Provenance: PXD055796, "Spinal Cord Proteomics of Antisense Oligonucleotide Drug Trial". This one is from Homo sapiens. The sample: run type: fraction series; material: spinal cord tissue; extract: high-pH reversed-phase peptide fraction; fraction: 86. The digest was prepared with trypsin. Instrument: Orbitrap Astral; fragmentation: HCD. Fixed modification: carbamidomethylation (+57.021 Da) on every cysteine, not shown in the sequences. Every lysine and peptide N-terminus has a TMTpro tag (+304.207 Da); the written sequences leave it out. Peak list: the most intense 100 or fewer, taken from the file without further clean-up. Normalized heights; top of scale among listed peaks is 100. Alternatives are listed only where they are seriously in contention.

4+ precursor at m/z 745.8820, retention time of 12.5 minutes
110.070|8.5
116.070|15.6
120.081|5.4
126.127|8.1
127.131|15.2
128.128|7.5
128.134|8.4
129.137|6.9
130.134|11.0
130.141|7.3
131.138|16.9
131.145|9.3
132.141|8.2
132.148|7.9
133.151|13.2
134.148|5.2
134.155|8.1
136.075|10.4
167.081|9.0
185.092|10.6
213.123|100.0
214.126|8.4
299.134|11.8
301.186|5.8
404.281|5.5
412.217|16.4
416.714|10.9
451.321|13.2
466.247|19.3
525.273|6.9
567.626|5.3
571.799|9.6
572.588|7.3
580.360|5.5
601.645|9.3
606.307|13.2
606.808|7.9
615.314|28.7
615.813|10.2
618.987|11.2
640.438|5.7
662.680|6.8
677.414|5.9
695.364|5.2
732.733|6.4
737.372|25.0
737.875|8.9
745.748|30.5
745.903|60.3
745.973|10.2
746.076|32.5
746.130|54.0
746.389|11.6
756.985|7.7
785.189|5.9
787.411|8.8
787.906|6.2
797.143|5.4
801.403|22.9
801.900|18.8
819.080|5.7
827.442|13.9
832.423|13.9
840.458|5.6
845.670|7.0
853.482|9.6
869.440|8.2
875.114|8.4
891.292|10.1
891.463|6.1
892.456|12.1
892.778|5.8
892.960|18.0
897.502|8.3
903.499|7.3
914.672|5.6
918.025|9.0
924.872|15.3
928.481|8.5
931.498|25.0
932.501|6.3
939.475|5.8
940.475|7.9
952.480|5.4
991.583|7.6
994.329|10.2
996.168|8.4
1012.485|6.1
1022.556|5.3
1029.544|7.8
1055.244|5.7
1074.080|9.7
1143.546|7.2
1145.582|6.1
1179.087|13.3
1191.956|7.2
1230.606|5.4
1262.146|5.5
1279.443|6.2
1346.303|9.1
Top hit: FGGEHVPNSPFQVTALAGDQPSVQPP
Estimated probability: 90%
Error: -2.1 ppm
Protein match: Filamin-A (FLNA, P21333)
Protein positions: 1726-1751
Protein's organism: Homo sapiens
Precursor neutral mass: 2979.499 Da
Specificity: one end was not made by the enzyme
Peak labels: 116.070 [y1], 213.123 [y2], 695.364 [b4], 832.423 [b5], 416.714 [b5^2], 931.498 [b6], 466.247 [b6^2], 571.799 [b8^2], 615.314 [b9^2], 737.372 [b11^2], 801.403 [b12^2], 1179.087 [b20^2], 606.307 [b9-H2O^2], 892.456 [b14-H2O^2], 1262.146 [b22-H2O^2], 903.499 [a6], 299.134 [PNS internal], 412.217 [QPSV internal], 110.070 [imm(H)], 120.081 [imm(F)], 126.127 [reporter ion], 127.131 [reporter ion], 128.128 [reporter ion], 128.134 [reporter ion], 129.137 [reporter ion], 130.134 [reporter ion], 130.141 [reporter ion], 131.138 [reporter ion], 131.145 [reporter ion], 132.141 [reporter ion], 132.148 [reporter ion], 133.151 [reporter ion], 134.148 [reporter ion], 134.155 [reporter ion], 214.126 [y2 M+1], 606.808 [b9-H2O^2 M+1], 615.813 [b9^2 M+1], 737.875 [b11^2 M+1], 801.900 [b12^2 M+1], 892.960 [b14-H2O^2 M+1], 932.501 [b6 M+1]